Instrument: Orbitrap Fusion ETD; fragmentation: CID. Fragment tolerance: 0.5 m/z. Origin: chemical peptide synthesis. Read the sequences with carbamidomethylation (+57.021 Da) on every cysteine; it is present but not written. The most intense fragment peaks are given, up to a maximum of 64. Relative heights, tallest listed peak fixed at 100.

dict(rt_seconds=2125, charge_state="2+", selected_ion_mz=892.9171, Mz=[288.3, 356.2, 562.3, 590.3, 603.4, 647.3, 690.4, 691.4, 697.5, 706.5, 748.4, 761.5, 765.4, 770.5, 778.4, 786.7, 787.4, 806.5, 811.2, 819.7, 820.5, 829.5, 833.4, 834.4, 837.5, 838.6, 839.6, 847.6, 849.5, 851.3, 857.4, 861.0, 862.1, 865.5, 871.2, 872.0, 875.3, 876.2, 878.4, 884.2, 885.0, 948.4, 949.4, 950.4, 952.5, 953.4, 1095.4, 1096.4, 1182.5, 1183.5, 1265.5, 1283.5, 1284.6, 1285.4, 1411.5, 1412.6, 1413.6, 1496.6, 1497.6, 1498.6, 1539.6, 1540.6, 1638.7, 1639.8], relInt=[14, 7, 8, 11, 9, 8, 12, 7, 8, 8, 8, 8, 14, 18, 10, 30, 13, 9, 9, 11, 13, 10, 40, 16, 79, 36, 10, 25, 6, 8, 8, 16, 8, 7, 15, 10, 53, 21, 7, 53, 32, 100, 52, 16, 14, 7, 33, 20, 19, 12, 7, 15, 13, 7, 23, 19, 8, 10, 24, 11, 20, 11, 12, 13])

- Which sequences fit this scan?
  - RCCLGWDFSTQQVK 0.99

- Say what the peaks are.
  603.4: y5
690.4: y6
837.5: y7
952.5: y8
590.3: b4
647.3: b5
833.4: b6
948.4: b7
1095.4: b8
1182.5: b9
1283.5: b10
1411.5: b11
706.5: b11 2+
1539.6: b12
770.5: b12 2+
1638.7: b13
356.2: y3-H2O
1265.5: b10-H2O
697.5: b11-H2O 2+
562.3: a4
884.2: precursor-H2O 2+
834.4: b6 isotope
838.6: y7 isotope
949.4: b7 isotope
953.4: y8 isotope
1096.4: b8 isotope
1183.5: b9 isotope
1284.6: b10 isotope
1412.6: b11 isotope
1540.6: b12 isotope
1639.8: b13 isotope

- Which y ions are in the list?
  y5, y6, y7 and y8.

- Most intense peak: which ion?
  The m/z 948.4 peak is b7, meaning the first 7 residues (RCCLGWD), charge 1+.

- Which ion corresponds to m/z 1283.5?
  m/z 1283.5 is due to b10, that is, the first 10 residues (RCCLGWDFST), charge 1+.